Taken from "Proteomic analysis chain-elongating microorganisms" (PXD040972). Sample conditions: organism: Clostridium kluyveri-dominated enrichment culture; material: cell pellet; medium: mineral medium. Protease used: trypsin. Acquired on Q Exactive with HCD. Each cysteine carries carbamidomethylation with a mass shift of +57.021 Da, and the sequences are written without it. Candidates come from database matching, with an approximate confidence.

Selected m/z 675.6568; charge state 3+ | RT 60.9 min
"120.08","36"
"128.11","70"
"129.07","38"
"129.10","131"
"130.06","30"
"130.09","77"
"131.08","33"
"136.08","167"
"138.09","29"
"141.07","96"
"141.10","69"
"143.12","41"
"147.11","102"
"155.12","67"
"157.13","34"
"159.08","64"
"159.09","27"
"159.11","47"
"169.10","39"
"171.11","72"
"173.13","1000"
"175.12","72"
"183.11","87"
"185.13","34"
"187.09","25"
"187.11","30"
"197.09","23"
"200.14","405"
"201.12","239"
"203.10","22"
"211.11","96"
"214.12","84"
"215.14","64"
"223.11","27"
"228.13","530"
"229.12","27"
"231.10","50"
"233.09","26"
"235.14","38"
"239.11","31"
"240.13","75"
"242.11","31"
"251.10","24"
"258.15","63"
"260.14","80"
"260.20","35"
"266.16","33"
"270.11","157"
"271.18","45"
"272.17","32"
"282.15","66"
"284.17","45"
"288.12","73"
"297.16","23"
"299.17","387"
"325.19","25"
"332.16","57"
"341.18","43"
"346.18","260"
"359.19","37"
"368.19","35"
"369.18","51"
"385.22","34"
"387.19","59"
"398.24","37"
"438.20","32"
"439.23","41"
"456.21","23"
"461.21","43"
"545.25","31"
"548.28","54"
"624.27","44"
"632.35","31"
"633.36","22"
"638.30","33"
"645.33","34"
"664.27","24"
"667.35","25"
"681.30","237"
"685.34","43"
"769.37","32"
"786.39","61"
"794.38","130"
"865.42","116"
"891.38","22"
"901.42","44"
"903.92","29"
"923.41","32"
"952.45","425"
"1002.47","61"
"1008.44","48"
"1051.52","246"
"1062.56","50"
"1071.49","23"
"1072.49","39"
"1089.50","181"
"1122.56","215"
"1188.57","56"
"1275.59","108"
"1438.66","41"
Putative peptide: SLGTEVYSVSTDTHYTHK [almost certain]
Modifications: none
Formula: C88H133N23O32
Precursor mass error: -0.1 ppm
Share of listed intensity explained: 38%
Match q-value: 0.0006
Measured neutral mass: 2023.949 Da
Fragment annotation: 173.13 = a2; 201.12 = b2; 1089.50 = y9; 136.08 = Y immonium; 270.11 = int(GTE-H2O); 129.10 = y1-H2O; 1275.59 = y11; 147.11 = y1; 183.11 = b2-H2O; 130.09 = y1-NH3; 240.13 = b3-H2O; 288.12 = int(GTE); 258.15 = b3; 1002.47 = y8; 786.39 = y6; 387.19 = int(GTEV); 1188.57 = y10; 548.28 = y4; 284.17 = y2; 901.42 = y7; 685.34 = y5; 341.18 = b4-H2O; 1438.66 = y12; 359.19 = b4; 368.19 = y3-NH3; 385.22 = y3; 266.16 = y2-H2O; 638.30 = y11(2+); 769.37 = y13(2+); 545.25 = y9(2+); 903.92 = y16-H2O(2+); 1071.49 = y9-H2O